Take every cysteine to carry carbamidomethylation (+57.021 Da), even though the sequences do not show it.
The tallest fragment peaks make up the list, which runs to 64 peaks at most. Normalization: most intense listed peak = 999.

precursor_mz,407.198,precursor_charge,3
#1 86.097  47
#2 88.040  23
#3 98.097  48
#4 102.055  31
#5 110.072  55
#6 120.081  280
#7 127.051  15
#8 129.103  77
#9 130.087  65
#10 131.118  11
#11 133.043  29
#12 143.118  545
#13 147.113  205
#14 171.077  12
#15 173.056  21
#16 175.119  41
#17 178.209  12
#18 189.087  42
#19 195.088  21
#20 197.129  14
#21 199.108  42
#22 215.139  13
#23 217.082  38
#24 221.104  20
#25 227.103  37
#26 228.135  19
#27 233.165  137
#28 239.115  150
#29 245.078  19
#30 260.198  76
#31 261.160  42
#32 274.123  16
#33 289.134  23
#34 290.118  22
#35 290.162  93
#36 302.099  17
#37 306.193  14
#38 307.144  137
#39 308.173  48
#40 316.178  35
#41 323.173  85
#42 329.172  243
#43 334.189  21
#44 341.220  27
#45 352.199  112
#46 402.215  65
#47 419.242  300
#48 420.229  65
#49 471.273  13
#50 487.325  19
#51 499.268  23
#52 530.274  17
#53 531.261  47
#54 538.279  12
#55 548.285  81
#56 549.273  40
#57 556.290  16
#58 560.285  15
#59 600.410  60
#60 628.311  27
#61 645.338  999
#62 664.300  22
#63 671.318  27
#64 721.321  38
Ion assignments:
| m/z | ion |
|---|---|
| 147.113 | y1 |
| 307.144 | y2 |
| 420.229 | y3 |
| 549.273 | y4 |
| 664.300 | y5 |
| 721.321 | y6 |
| 239.115 | b2 |
| 352.199 | b3 |
| 499.268 | b4 |
| 556.290 | b5 |
| 671.318 | b6 |
| 129.103 | y1-H2O |
| 130.087 | y1-NH3 |
| 289.134 | y2-H2O |
| 290.118 | y2-NH3 |
| 402.215 | y3-H2O |
| 531.261 | y4-H2O |
| 221.104 | b2-H2O |
| 334.189 | b3-H2O |
| 538.279 | b5-H2O |
| 471.273 | a4 |
| 302.099 | int GDE |
| 86.097 | imm. L/I |
| 88.040 | imm. D |
| 102.055 | imm. E |
| 110.072 | imm. H |
| 120.081 | imm. F |
| 133.043 | imm. C(cam) |
Best hit: HTLFGDELCK
Confidence: almost certain
Elemental formula: C53H82N14O17S
Bonds covered: 8 of 9
Observed mass: 1218.572 Da

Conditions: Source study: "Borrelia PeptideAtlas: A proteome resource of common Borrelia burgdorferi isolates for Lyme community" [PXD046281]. Sample source (organism): Borreliella burgdorferi. The sample: run type: fraction series; strain: B31-5A4; extract: total proteome, high pH reversed-phase fractionation; fraction: fraction 13.